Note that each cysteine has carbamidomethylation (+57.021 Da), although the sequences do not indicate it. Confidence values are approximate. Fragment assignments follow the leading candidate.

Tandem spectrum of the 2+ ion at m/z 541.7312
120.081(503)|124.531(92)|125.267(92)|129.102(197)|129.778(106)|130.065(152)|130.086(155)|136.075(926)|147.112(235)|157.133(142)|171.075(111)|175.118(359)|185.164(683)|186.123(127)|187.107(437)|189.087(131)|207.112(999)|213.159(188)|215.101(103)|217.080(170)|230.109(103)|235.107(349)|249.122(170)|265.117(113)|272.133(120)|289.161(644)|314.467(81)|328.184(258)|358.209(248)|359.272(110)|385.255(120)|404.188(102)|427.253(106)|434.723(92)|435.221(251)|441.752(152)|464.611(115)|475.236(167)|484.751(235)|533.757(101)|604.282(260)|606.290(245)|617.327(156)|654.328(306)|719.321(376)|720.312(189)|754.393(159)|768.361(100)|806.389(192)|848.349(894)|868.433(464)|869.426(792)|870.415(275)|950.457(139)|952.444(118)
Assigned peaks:
y1 +R 175.118
y2 +N 289.161
y3 +W 475.236
y4 +E 604.282
y6 +ED 848.349
b2 +AY 235.107
y2-NH3 272.133
a2 207.112
immonium Y 136.075
Candidate sequences:
* AYEDEWNR (prob. 0.99)
Mods: none
Chemical formula: C47H63N13O17
Theoretical neutral mass: 1081.4465 Da
Error: +1.3 ppm
Explained intensity: 33%
Bond coverage: 5 of 7
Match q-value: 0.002
Protein: RAD50-interacting protein 1 (CELE_Y49E10.21, E1B6W2)
Neutral mass: 1081.448 Da

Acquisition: The material is from Caenorhabditis elegans. The sample: material: embryos; treatment: heat stress (26 °C); extract: GFP-Trap immunoprecipitation. Cleaved with trypsin. Fragment spectra were generated by HCD and measured on Orbitrap Exploris 480.